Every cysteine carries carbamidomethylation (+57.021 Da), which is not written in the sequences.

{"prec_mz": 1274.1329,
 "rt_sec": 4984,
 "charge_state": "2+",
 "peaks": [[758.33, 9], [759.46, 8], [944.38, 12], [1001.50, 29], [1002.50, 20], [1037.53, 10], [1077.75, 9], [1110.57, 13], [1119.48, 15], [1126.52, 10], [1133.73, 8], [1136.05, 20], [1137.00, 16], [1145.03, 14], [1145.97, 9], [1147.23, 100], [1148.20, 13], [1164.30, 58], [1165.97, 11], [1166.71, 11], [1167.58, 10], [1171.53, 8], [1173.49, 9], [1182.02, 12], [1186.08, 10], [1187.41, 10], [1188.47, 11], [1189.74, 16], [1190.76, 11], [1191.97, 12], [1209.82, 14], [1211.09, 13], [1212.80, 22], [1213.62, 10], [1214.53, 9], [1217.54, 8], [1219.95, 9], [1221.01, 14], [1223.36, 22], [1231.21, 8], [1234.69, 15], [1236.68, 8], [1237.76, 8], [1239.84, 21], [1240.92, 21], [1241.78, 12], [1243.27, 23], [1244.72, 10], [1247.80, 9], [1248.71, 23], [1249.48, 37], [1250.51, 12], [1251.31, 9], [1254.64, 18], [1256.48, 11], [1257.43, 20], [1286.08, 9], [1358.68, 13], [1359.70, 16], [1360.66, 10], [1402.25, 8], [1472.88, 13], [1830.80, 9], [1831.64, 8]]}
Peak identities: 1077.75 (y8), 1359.70 (y11 +KPG), 944.38 (b8), 1188.47 (b10 +LM), 1171.53 (b10-17), 1360.66 (y11 isotope)
Best hit: LGRLCTENLMKPGTRECDQLR
Chance of being right: 80%
Other contenders: anything else (20%)
Neutral mass: 2546.251 Da

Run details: Proteolytic enzyme: trypsin. Spectra were acquired by CID fragmentation. Low-resolution MS/MS; allow 0.5 m/z on fragment masses.